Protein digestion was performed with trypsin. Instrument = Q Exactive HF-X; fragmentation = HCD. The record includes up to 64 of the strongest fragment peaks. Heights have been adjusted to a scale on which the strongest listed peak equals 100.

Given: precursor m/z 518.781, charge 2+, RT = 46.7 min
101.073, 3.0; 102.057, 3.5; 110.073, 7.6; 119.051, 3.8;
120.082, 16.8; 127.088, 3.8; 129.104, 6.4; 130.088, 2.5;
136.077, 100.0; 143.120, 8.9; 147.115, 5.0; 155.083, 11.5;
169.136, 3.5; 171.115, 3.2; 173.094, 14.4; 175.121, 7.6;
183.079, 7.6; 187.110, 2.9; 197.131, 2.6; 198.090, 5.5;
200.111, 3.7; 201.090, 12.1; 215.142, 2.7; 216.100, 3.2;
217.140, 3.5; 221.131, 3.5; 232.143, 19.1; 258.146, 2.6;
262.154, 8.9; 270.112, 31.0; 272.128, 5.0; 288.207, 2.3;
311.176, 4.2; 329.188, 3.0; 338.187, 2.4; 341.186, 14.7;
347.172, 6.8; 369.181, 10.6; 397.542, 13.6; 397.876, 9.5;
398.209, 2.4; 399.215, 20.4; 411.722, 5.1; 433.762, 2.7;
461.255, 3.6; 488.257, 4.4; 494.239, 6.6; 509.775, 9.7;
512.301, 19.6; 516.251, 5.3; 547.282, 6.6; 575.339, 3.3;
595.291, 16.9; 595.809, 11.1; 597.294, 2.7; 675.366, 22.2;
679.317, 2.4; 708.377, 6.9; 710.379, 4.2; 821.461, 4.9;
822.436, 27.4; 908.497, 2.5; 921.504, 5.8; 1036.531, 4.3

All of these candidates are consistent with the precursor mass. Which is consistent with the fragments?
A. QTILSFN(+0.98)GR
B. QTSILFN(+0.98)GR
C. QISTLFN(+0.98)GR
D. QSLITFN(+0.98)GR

D - QSLITFN(+0.98)GR.

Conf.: 0.99
Labelled peaks: a1 at 101.073, imm F at 120.082, y1 at 175.121, b2-18 at 198.090, b2 at 216.100, y2 at 232.143, b3-18 at 311.176, b3 at 329.188, y3 at 347.172, y4 at 494.239, p-18^2 at 509.775, y5 at 595.291, y6 at 708.377, y7 at 821.461, y8 at 908.497